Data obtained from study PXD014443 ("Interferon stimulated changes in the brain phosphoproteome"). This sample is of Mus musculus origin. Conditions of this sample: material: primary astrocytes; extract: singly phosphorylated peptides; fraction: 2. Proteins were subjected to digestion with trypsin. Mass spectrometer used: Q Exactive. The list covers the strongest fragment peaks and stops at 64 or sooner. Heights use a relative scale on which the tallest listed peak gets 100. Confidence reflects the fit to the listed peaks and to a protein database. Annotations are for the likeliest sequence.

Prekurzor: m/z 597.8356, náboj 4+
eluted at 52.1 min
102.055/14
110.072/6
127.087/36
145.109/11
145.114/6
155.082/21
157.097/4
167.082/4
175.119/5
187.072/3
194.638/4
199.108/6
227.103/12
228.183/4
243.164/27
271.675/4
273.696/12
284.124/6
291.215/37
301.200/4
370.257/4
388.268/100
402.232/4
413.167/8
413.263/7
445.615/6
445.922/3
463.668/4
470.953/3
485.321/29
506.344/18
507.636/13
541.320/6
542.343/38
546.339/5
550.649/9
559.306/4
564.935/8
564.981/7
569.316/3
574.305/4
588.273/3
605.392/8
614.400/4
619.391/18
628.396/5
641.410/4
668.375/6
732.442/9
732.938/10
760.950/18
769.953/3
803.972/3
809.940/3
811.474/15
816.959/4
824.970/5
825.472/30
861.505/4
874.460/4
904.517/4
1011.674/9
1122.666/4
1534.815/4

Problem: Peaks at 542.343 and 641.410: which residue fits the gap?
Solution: The interval measures 99.067 and matches valine (V), residue mass 99.068.

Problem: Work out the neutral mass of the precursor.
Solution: 2387.313 Da, found by subtracting 1.00728 from the m/z and multiplying the difference by 4.

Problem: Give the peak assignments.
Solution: y1 = 291.215; y2 = 388.268; y2++ = 194.638; y3 = 485.321; y3++ = 243.164; y4 = 542.343; y4++ = 271.675; y5 = 641.410; b7++ = 668.375; b7+++ = 445.922; b10++ = 809.940; b11++ = 874.460; y2-H2O = 370.257; b5-H3PO4 = 1011.674; b5-H3PO4++ = 506.344; b7-H3PO4++ = 619.391; b9-H3PO4++ = 732.442; b10-H3PO4++ = 760.950; b11-H3PO4++ = 825.472; internal GP-CO = 127.087; internal GP = 155.082; internal VG = 157.097; internal EG = 187.072; internal PE-CO = 199.108; internal PE = 227.103; internal PEG = 284.124; internal EPEG = 413.167; immonium E = 102.055; cleaved tag = 145.109; b9-H3PO4++ isotope = 732.938

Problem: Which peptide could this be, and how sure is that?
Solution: (itraq4)-K(itraq4)RK(itraq4)PS(ph)PEPEGEVGPPK(itraq4)
Probability: 0.99